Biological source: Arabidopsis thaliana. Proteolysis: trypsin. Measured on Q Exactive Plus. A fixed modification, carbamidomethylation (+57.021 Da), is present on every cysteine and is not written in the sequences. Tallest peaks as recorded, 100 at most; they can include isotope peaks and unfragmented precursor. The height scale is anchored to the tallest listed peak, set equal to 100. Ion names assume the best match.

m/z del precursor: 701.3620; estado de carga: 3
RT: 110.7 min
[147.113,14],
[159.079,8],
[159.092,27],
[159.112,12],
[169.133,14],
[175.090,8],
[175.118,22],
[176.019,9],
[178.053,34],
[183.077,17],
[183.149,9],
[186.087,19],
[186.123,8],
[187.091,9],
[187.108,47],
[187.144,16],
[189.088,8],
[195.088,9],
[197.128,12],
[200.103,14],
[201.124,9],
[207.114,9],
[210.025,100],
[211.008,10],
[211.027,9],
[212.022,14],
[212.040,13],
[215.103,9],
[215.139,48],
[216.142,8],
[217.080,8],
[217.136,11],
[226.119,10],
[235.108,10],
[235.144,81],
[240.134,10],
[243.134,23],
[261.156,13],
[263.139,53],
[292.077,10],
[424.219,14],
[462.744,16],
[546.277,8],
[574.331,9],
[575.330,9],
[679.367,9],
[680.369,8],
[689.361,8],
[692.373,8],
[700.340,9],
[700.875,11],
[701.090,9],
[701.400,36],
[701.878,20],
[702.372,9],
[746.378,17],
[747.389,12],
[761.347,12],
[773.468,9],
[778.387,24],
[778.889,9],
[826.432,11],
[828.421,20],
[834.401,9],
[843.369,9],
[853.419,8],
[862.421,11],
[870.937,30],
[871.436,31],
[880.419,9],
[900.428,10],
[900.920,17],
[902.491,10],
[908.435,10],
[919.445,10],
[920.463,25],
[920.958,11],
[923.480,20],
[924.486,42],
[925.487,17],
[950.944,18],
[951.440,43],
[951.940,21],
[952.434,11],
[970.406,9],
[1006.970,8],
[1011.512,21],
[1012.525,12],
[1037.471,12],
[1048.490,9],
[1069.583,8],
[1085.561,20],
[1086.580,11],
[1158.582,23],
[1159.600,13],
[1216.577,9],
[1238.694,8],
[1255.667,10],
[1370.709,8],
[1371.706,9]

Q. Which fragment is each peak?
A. y1 +K = 147.11, y2 +N = 261.16, y3 +Y = 424.22, y6 +KFE = 828.42, y9 +SAV = 1085.56, y11 +GI = 1255.67, y12 +D = 1370.71, y14++ +GQ = 778.39, y16++ +GQ = 870.94, y17++ +V = 920.46, b2 +VY = 263.14, y16-NH3++ = 862.42, a2 = 235.14, y14++ 13C = 778.89, y16++ 13C = 871.44, y17++ 13C = 920.96, y12 13C = 1371.71

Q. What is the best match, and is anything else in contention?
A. VYVGQGQDGISAVKFEYNK (probable)